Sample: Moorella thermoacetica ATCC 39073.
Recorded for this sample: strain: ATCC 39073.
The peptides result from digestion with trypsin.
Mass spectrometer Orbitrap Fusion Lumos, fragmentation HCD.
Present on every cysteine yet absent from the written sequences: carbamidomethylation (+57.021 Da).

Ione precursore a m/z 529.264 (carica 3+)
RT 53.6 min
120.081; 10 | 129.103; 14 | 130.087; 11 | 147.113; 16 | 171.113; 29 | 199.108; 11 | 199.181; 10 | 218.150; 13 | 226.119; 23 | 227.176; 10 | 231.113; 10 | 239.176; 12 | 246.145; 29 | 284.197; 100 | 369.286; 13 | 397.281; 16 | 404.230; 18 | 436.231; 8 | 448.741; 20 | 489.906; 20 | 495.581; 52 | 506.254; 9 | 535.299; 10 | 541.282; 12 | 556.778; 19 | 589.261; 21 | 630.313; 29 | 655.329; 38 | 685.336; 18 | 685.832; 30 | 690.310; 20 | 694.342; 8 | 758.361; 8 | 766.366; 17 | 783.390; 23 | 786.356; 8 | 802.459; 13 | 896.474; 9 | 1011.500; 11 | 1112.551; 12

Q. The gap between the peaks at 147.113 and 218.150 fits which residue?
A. Measured gap 71.037 versus residue mass 71.037: a match to alanine (A).

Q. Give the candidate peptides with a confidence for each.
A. TPQFTDIQNHWAK (prob. 99%)

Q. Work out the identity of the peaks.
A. immonium F 120.08 | y1-H2O 129.10 | y1-NH3 130.09 | y1 147.11 | a2 171.11 | b2 199.11 | y2 218.15 | int. PQ 226.12 | y3 404.23 | y7 2+ 448.74 | y12 3+ 495.58 | y8 2+ 506.25 | y9 2+ 556.78 | int. PQFTD 589.26 | y10 2+ 630.31 | y5 655.33 | y11-H2O 2+ 685.34 | y11-NH3 2+ 685.83 | b6 690.31 | y11 2+ 694.34 | y6-NH3 766.37 | y6 783.39 | y7 896.47 | y8 1011.50 | y9 1112.55